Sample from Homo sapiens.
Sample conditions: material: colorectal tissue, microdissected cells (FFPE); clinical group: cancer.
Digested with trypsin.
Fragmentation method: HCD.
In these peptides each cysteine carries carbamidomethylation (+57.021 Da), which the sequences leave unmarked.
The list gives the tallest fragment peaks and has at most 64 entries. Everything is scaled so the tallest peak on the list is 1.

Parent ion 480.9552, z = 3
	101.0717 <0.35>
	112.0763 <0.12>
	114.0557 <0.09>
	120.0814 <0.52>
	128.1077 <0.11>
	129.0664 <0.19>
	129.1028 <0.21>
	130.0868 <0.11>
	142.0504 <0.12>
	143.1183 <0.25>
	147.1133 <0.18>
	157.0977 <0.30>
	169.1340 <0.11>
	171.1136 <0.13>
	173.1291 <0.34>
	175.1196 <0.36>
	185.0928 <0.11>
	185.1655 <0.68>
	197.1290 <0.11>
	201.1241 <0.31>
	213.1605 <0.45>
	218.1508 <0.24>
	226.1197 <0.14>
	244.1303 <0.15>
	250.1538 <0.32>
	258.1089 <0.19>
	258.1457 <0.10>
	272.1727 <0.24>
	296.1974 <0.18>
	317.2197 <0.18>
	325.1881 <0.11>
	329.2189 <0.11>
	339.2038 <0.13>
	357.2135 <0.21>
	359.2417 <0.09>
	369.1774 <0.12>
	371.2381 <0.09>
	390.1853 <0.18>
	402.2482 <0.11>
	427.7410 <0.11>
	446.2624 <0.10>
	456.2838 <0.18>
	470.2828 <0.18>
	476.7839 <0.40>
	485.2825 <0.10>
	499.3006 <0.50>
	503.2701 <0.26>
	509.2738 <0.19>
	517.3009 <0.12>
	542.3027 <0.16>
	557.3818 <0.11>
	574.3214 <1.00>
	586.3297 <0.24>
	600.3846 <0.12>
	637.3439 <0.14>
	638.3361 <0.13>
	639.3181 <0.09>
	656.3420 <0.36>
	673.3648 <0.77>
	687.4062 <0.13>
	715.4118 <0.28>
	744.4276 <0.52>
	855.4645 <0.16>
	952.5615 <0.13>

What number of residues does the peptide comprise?
15 residues long.

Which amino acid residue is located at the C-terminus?
Lysine, K.

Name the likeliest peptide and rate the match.
VLVSGLQGLGAEVAK
ID confidence: almost certain, 99%

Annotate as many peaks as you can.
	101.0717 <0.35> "Imm-Q"
	112.0763 <0.12> "unassigned"
	114.0557 <0.09> "unassigned"
	120.0814 <0.52> "unassigned"
	128.1077 <0.11> "unassigned"
	129.0664 <0.19> "unassigned"
	129.1028 <0.21> "y1-H2O"
	130.0868 <0.11> "y1-NH3"
	142.0504 <0.12> "unassigned"
	143.1183 <0.25> "unassigned"
	147.1133 <0.18> "y1"
	157.0977 <0.30> "unassigned"
	169.1340 <0.11> "unassigned"
	171.1136 <0.13> "unassigned"
	173.1291 <0.34> "unassigned"
	175.1196 <0.36> "unassigned"
	185.0928 <0.11> "unassigned"
	185.1655 <0.68> "a2"
	197.1290 <0.11> "unassigned"
	201.1241 <0.31> "y2-NH3"
	213.1605 <0.45> "b2"
	218.1508 <0.24> "y2"
	226.1197 <0.14> "VSG-H2O internal"
	244.1303 <0.15> "VSG internal"
	250.1538 <0.32> "unassigned"
	258.1089 <0.19> "GAE internal"
	258.1457 <0.10> "SGL internal"
	272.1727 <0.24> "unassigned"
	296.1974 <0.18> "unassigned"
	317.2197 <0.18> "y3"
	325.1881 <0.11> "unassigned"
	329.2189 <0.11> "unassigned"
	339.2038 <0.13> "unassigned"
	357.2135 <0.21> "LVSG internal"
	359.2417 <0.09> "unassigned"
	369.1774 <0.12> "unassigned"
	371.2381 <0.09> "unassigned"
	390.1853 <0.18> "unassigned"
	402.2482 <0.11> "unassigned"
	427.7410 <0.11> "y9-H2O^2"
	446.2624 <0.10> "y4"
	456.2838 <0.18> "b5"
	470.2828 <0.18> "unassigned"
	476.7839 <0.40> "unassigned"
	485.2825 <0.10> "unassigned"
	499.3006 <0.50> "unassigned"
	503.2701 <0.26> "unassigned"
	509.2738 <0.19> "unassigned"
	517.3009 <0.12> "y5"
	542.3027 <0.16> "unassigned"
	557.3818 <0.11> "unassigned"
	574.3214 <1.00> "y6"
	586.3297 <0.24> "unassigned"
	600.3846 <0.12> "unassigned"
	637.3439 <0.14> "unassigned"
	638.3361 <0.13> "unassigned"
	639.3181 <0.09> "unassigned"
	656.3420 <0.36> "unassigned"
	673.3648 <0.77> "unassigned"
	687.4062 <0.13> "y7"
	715.4118 <0.28> "unassigned"
	744.4276 <0.52> "y8"
	855.4645 <0.16> "y9-NH3"
	952.5615 <0.13> "unassigned"

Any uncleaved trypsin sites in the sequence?
No site was missed.

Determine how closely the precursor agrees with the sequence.
Expected m/z 480.9522; deviation +6.2 ppm.